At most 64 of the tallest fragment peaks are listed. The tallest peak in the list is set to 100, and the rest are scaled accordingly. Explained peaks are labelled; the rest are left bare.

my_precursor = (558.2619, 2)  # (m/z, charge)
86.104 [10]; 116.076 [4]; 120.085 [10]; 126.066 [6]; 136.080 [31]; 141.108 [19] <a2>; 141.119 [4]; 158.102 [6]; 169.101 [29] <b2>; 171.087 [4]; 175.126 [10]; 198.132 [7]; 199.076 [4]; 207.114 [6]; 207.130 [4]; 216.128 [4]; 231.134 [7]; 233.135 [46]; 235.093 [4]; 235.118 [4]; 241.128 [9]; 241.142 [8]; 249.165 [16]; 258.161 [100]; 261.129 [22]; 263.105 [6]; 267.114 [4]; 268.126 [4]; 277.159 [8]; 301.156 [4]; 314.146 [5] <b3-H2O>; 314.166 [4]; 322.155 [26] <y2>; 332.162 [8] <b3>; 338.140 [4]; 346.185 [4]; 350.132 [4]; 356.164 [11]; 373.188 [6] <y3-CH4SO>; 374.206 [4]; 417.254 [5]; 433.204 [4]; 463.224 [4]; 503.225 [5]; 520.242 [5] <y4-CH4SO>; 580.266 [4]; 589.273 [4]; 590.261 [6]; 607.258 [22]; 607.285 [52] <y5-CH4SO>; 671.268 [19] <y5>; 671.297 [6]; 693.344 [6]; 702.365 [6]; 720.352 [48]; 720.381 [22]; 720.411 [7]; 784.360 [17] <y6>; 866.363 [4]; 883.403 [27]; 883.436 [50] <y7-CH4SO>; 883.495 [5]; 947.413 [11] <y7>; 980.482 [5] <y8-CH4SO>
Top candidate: APYLSFDM(ox)R, 0.99
Modifications: oxidation on M8
Error: -2.2 ppm
Matched intensity: 31%

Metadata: Sample conditions: organism: Helicobacter pylori. Peptides were generated by digestion with trypsin.